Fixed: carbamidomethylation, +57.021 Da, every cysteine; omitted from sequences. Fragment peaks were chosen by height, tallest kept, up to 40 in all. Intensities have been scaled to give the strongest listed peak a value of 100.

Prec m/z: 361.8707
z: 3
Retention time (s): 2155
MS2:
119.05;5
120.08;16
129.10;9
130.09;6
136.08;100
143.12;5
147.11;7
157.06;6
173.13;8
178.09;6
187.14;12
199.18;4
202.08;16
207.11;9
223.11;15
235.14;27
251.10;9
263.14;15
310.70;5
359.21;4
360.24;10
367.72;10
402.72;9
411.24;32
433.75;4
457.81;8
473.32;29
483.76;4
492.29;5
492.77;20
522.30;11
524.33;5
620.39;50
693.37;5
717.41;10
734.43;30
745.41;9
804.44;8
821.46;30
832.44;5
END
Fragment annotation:
- immonium F, 120.08
- y1-H2O, 129.10
- y1-NH3, 130.09
- immonium Y, 136.08
- y1, 147.11
- internal-SN, 202.08
- internal-YS-CO, 223.11
- a2, 235.14
- internal-YS, 251.10
- b2, 263.14
- y5++, 310.70
- y6-NH3++, 359.21
- y3, 360.24
- y6++, 367.72
- y7-NH3++, 402.72
- y7++, 411.24
- y4, 473.32
- y8-H2O++, 483.76
- y8++, 492.77
- y5, 620.39
- y6-NH3, 717.41
- y6, 734.43
- y7-NH3, 804.44
- y7, 821.46
Top hit: VYSNFLRGK, near certain
Calculated mass: 1082.5873 Da
Precursor error: +2.8 ppm
Cleavages seen: 7 of 8
Source protein: Erythropoietin (EPO, P01588)
Position in protein: 171-179
Residues the ladder does not order: R7-G8

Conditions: Organism: Homo sapiens. Protein cleavage by trypsin. Dissociation method: HCD.